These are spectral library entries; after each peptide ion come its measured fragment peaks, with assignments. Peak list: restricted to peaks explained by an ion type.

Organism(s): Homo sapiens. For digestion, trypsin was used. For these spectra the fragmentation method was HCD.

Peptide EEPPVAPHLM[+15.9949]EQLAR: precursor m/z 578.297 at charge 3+
110.073;5 (H immonium)
167.119;2 (int(PP-CO))
169.135;11 (int(PV-CO))
171.114;1 (int(VA))
175.121;6 (y1)
195.114;3 (int(PP))
197.130;8 (int(PV))
207.126;1 (int(PH-CO))
231.099;20 (a2)
235.121;7 (int(PH))
241.084;12 (b2-H2O)
246.158;2 (y2)
251.152;2 (int(HL))
259.095;10 (b2)
268.168;10 (int(PVA))
294.184;5 (int(PPV))
306.159;1 (int(APH))
338.137;5 (b3-H2O)
348.205;1 (int(PHL))
359.243;2 (y3)
365.221;12 (int(PPVA))
382.195;1 (y6²⁺)
406.738;2 (y7-CH4SO²⁺)
438.738;5 (y7²⁺)
459.919;30 (y12³⁺)
462.274;3 (int(PPVAP))
475.269;7 (y8-CH4SO²⁺)
492.270;100 (y13³⁺)
502.281;2 (int(PVAPH))
507.268;18 (y8²⁺)
523.795;7 (y9-CH4SO²⁺)
546.788;3 (y9-H2O²⁺)
555.794;37 (y9²⁺)
559.313;6 (y10-CH4SO²⁺)
582.308;2 (y10-H2O²⁺)
591.313;24 (y10²⁺)
599.334;9 (int(PPVAPH))
608.853;2 (y11-CH4SO²⁺)
616.346;9 (y5)
640.847;11 (y11²⁺)
657.375;19 (y12-CH4SO²⁺)
680.372;2 (y12-H2O²⁺)
689.375;58 (y12²⁺)
699.385;9 (y6-CH4SO)
705.902;23 (y13-CH4SO²⁺)
728.899;1 (y13-H2O²⁺)
729.396;2 (y13-H2O²⁺ isotope)
737.901;29 (y13²⁺)
763.384;10 (y6)
812.469;7 (y7-CH4SO)
876.468;8 (y7)
949.529;2 (y8-CH4SO)
1013.529;3 (y8)
1046.583;11 (y9-CH4SO)
1110.583;14 (y9)
1117.618;4 (y10-CH4SO)
1181.625;3 (y10)
Estimated confidence: firm

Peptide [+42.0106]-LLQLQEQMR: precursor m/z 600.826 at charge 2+
84.045;14 (E-H2O immonium)
86.097;100 (L/I immonium)
101.071;26 (Q immonium)
102.055;10 (E immonium)
128.107;94 (a1)
175.119;17 (y1)
214.155;3 (int(LQ-CO))
241.191;64 (a2)
242.150;21 (int(LQ))
251.175;19 (b2-H2O)
269.186;25 (b2)
306.159;5 (y2)
379.233;4 (b3-H2O)
397.244;21 (b3)
434.218;13 (y3)
457.729;13 (y7-H2O²⁺)
510.329;2 (b4)
563.259;20 (y4)
674.292;4 (y5-NH3)
691.318;41 (y5)
804.403;66 (y6)
914.456;11 (y7-H2O)
915.437;20 (y7-NH3)
932.461;70 (y7)
1045.547;9 (y8)
Estimated confidence: firm

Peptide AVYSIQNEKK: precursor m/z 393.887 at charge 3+
129.104;24 (y1-H2O)
130.088;4 (y1-NH3)
136.077;100 (Y immonium)
143.119;75 (a2)
147.114;8 (y1)
171.114;13 (b2)
216.099;2 (int(NE-CO))
223.109;22 (int(YS-CO))
226.085;4 (int(NE-H2O))
233.095;2 (int(YS-H2O))
240.135;4 (int(EK-H2O))
242.150;3 (int(IQ))
244.094;3 (int(NE))
251.105;14 (int(YS))
257.199;3 (y2-H2O)
258.148;2 (int(EK))
275.209;14 (y2)
315.170;3 (y5-NH3²⁺)
372.153;2 (int(QNE))
380.225;4 (y6²⁺)
386.239;3 (y3-H2O)
423.740;14 (y7²⁺)
500.248;2 (int(QNEK))
505.275;10 (y8²⁺)
518.300;13 (y4)
628.350;13 (y5-H2O)
629.334;20 (y5-NH3)
646.353;22 (y5)
759.442;22 (y6)
829.455;3 (y7-NH3)
846.472;34 (y7)
Estimated confidence: firm

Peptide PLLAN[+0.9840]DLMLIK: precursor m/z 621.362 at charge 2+
129.102;8 (y1-H2O)
130.086;4 (y1-NH3)
147.113;9 (y1)
157.134;1 (int(LA-CO))
183.149;100 (a2)
185.128;1 (int(LA))
199.181;6 (int(LL-CO))
201.124;1 (int(DL-CO))
211.144;73 (b2)
227.175;4 (int(LL))
229.119;1 (int(DL))
242.186;2 (y2-H2O)
245.132;4 (int(LM))
260.197;9 (y2)
302.098;2 (int(AN[+0.9840]D))
324.228;15 (b3)
344.145;3 (int(N[+0.9840]DL))
358.215;4 (int(LML))
360.157;6 (int(DLM))
367.271;2 (a4)
373.281;10 (y3)
395.266;4 (b4)
415.183;7 (int(LAN[+0.9840]D))
471.299;2 (int(LMLI))
473.244;5 (int(DLML))
475.186;5 (int(N[+0.9840]DLM))
504.321;6 (y4)
607.311;2 (b6-H2O)
617.406;11 (y5)
625.319;3 (b6)
720.395;1 (b7-H2O)
732.433;9 (y6)
738.409;5 (b7)
847.461;18 (y7)
869.444;7 (b8)
918.497;45 (y8)
982.529;3 (b9)
1031.582;71 (y9)
1144.664;20 (y10)
Estimated confidence: firm